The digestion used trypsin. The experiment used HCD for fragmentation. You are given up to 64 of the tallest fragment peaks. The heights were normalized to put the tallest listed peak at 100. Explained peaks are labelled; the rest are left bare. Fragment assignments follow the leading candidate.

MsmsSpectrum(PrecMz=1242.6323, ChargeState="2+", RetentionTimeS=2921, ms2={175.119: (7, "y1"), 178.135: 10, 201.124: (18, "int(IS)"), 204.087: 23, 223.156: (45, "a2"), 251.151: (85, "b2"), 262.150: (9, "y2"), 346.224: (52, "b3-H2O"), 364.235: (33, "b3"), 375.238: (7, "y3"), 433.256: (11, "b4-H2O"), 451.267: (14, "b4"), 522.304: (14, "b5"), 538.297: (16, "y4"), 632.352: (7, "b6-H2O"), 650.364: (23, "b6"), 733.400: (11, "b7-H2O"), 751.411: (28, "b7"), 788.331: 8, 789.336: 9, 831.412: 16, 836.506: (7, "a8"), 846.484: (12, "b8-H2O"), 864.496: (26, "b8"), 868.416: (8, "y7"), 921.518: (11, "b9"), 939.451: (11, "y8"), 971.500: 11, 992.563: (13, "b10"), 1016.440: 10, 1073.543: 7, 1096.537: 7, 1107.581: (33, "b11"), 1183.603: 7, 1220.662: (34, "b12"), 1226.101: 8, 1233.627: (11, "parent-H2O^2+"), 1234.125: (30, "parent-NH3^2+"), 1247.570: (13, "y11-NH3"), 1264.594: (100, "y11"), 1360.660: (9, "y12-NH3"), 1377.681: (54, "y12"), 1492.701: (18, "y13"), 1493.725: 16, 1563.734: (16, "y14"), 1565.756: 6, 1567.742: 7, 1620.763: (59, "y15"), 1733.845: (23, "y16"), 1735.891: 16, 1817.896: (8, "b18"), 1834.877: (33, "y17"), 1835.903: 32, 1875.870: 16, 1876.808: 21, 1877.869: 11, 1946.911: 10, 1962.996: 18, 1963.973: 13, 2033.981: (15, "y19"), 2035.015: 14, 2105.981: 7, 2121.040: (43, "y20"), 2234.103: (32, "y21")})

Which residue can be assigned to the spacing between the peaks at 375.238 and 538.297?
The distance between the peaks is 163.059, which fits the residue mass of tyrosine (Y), 163.063.

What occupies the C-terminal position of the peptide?
Arginine, written R.

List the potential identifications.
HLISAQTLGADIPNNASNEYISR
Estimated probability: 99%